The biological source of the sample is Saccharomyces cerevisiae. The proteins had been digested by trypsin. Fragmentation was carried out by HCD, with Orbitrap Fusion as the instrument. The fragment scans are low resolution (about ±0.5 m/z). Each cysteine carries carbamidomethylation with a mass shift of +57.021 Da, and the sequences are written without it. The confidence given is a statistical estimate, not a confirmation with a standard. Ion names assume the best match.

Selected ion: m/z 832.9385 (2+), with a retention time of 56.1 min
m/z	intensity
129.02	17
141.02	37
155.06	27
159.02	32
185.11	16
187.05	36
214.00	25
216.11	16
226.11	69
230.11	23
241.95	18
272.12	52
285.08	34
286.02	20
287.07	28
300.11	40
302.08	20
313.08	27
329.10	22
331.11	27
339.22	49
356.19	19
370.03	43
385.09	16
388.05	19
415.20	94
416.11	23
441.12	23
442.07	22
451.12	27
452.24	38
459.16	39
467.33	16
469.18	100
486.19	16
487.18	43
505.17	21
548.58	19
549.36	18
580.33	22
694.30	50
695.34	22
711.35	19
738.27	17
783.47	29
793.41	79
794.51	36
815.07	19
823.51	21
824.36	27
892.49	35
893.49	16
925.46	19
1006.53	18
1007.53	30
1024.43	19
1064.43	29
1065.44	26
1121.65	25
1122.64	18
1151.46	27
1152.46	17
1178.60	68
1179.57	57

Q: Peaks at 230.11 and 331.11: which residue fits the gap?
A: gap=101.00; residue=threonine (T); residue mass=101.05

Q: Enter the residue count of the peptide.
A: Residue count: 17.

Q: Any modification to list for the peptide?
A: Reportable modification: yes; a heavy SILAC label on K17.

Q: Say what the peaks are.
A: 155.06 y1 | 226.11 y2 | 339.22 y3 | 452.24 y4 | 580.33 y5 | 694.30 y6 | 793.41 y7 | 892.49 y8 | 1006.53 y9 | 1121.65 y10 | 1178.60 y11 | 230.11 b3 | 331.11 b4 | 388.05 b5 | 487.18 b6 | 313.08 b4-H2O | 370.03 b5-H2O | 469.18 b6-H2O | 459.16 a6 | 695.34 y6 13C | 794.51 y7 13C | 893.49 y8 13C | 1122.64 y10 13C | 1179.57 y11 13C

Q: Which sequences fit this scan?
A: GDGTGVGDNVVNQLLAK[Label:13C(6)15N(2)] (confidence 99%)

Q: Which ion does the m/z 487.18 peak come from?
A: What appears at m/z 487.18 is b6, namely the first 6 residues (GDGTGV), charge 1+.

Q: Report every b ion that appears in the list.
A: b3, b4, b5 and b6.